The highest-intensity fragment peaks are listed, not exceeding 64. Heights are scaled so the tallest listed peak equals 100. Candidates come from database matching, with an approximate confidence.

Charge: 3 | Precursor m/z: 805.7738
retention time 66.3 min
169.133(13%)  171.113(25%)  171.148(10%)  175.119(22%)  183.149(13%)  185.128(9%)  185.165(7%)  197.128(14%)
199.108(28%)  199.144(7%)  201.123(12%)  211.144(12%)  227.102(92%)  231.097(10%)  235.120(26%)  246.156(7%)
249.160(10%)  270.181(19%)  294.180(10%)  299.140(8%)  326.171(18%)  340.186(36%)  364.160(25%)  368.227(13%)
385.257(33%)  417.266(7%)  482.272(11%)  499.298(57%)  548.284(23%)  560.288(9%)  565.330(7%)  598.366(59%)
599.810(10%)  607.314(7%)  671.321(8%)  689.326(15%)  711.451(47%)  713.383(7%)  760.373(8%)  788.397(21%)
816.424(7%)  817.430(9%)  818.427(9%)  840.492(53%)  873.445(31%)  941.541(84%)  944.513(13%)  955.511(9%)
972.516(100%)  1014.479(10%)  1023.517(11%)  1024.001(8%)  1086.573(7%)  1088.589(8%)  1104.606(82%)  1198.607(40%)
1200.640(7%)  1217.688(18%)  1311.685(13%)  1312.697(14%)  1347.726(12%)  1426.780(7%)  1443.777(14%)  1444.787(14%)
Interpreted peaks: y1 +R 175.12, y3 +PI 385.26, y4 +N 499.30, y5 +V 598.37, y6 +L 711.45, y7 +E 840.49, y8 +T 941.54, y9 +Y 1104.61, y10 +I 1217.69, y12 +PE 1443.78, b2 +LA 185.13, b5 +PHE 548.28, b8 +PVE 873.45, b9 +V 972.52, b11 +PE 1198.61, b11(2+) 599.81, b12 +I 1311.69, y3-17 368.23, y4-17 482.27, y12-18(2+) 713.38, a9 944.51, internal PV-28 169.13, internal PI-28 183.15, internal PV 197.13, internal EP-28 199.11, internal PI 211.14, internal EP 227.10, internal TE 231.10, internal PH 235.12, internal EPV 326.17, internal PEI 340.19, internal PHE 364.16, internal PHEPVE 689.33, b12 isotope 1312.70, y12 isotope 1444.79
Leading candidate: LAPHEPVEVPEIYTELVNPIR
Confidence: fairly confident
Modified residues: none
Theoretical neutral mass: 2414.2846 Da
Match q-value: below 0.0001
Protein: Uncharacterized protein LOC103515307 (LOC103515307, A0A1S3DCY9)
Precursor neutral mass: 2414.300 Da
Stretches of unproven order: L1-A2, P3-E5, P6-E8, P10-E11, P19-I20

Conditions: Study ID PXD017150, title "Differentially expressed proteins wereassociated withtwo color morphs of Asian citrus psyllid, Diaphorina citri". Biological source: Diaphorina citri. Digestion was done with trypsin. Data acquired on Q Exactive.